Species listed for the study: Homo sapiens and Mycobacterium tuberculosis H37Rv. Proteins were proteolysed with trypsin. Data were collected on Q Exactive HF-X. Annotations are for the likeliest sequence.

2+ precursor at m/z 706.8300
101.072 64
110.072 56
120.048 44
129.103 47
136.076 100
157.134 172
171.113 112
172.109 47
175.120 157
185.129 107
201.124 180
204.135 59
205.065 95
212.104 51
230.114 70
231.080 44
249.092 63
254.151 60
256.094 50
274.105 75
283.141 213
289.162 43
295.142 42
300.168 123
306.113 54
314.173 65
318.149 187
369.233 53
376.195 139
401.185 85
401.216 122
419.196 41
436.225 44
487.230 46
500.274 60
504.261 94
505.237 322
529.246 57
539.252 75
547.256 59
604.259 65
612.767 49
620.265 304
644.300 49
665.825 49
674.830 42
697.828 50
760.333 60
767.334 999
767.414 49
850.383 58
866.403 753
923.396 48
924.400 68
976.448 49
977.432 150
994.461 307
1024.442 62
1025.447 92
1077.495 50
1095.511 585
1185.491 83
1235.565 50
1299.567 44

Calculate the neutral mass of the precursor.
1411.645 Da, which is the difference m/z − 1.00728 multiplied by 2.

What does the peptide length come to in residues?
Residue count: 12.

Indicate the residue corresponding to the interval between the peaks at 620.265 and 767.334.
Observed 147.069, residue mass 147.068, matched to phenylalanine (F).

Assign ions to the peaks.
175.120 y1, 289.162 y2, 376.195 y3, 505.237 y4, 620.265 y5, 767.334 y6, 866.403 y7, 994.461 y8, 1095.511 y9, 1299.567 y11, 171.113 b2, 318.149 b3, 419.196 b4, 547.256 b5, 487.230 y4-H2O, 976.448 y8-H2O, 977.432 y8-NH3, 1077.495 y9-H2O, 539.252 y9-H2O++, 612.767 y10-H2O++, 1235.565 y11-CH4SO, 254.151 b3-CH4SO, 401.185 b4-H2O, 529.246 b5-H2O, 674.830 prec-CH4SO++, 697.828 prec-H2O++, 205.065 int. GM[Oxidation], 212.104 int. TQ-H2O, 230.114 int. TQ, 231.080 int. M[Oxidation]T-H2O, 249.092 int. M[Oxidation]T, 306.113 int. GM[Oxidation]T, 101.072 Imm-Q

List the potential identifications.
{"LGM[Oxidation]TQVFDESNR": "near certain"}

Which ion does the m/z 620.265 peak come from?
m/z 620.265 is y5: the last 5 residues (DESNR), charge 1+.

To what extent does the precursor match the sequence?
m/z calculated: 706.8274. Resulting error: +3.7 ppm.

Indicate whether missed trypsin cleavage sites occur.
The peptide contains none.

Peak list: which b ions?
b2, b3, b4 and b5.